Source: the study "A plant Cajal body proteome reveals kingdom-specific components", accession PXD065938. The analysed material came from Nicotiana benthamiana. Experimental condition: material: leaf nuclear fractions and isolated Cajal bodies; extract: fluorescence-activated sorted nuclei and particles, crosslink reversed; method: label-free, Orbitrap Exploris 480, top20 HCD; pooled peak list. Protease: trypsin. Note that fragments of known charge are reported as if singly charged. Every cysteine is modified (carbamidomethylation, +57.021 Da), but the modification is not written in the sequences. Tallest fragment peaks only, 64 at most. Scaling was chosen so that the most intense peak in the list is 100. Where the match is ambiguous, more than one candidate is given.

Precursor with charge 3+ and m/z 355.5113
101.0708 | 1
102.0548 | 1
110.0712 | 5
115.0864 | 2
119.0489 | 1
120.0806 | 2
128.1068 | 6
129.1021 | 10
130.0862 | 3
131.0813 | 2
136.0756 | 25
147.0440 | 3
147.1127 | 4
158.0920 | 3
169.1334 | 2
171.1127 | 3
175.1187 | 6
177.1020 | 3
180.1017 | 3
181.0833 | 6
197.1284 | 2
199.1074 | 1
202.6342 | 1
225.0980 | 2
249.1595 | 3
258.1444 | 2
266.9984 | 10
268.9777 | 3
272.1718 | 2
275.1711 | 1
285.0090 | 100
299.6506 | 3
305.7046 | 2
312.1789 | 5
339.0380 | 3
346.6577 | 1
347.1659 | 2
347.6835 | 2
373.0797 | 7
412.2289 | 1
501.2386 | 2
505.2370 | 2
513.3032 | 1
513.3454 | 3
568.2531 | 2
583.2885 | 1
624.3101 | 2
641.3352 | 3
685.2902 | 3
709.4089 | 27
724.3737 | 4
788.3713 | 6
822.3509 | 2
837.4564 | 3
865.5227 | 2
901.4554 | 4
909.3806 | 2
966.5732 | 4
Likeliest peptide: YLM[Oxidation]QTHQK
P(correct): 0.99
Chemical formula: C46H73N13O14S
Calculated mass: 1063.5121 Da
Precursor mass error: +0.0 ppm
Cleavages seen: 6 of 7
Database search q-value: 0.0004
Neutral mass: 1063.512 Da
Peak annotations:
  147.1127 y1
  275.1711 y2
  412.2289 y3
  641.3352 y5
  788.3713 y6
  901.4554 y7
  129.1021 y1-18
  130.0862 y1-17
  258.1444 y2-17
  624.3101 y5-17
  724.3737 y6-64
  837.4564 y7-64
  249.1595 a2
  101.0708 imm Q
  110.0712 imm H
  136.0756 imm Y